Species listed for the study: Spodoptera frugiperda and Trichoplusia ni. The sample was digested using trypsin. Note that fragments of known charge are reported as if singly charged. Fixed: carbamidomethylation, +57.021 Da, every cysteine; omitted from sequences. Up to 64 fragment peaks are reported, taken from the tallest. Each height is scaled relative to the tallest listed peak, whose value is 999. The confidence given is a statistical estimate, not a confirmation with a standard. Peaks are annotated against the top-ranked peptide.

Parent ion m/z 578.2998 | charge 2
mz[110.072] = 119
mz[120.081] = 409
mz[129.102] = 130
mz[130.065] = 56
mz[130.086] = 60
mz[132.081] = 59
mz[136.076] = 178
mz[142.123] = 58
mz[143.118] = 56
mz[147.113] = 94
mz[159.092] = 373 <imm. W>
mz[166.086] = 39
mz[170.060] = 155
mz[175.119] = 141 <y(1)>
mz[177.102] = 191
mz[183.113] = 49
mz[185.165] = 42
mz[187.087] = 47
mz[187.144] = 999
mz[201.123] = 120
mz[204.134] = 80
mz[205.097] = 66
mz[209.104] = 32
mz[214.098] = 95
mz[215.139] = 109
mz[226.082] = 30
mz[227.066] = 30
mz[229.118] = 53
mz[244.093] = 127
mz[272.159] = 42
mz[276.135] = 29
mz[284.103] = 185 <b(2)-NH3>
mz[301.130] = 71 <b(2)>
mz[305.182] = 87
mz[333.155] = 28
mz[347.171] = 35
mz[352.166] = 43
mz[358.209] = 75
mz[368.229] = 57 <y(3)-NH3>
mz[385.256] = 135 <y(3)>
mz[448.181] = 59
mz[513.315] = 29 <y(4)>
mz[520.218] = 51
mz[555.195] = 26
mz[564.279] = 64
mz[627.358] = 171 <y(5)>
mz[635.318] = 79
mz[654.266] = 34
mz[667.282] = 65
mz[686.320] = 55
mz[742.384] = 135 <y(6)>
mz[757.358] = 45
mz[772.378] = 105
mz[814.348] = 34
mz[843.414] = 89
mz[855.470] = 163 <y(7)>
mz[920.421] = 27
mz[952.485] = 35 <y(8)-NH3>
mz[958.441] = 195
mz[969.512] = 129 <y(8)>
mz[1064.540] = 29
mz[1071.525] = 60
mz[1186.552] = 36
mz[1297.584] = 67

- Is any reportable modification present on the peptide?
  No modifications to list.

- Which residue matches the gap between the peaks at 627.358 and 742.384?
  Gap 115.026: aspartate (D), residue mass 115.027.

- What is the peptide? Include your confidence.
  #1 WNLDNQPLR (0.99)

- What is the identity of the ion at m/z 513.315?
  The ion observed at m/z 513.315 is y(4). It represents the last 4 residues (QPLR), charge 1+.

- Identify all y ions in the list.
  y1, y3, y4, y5, y6, y7 and y8.

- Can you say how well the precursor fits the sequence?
  By calculation the m/z is 578.2989, which means an error of +1.5 ppm.

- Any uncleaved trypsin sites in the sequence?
  None present.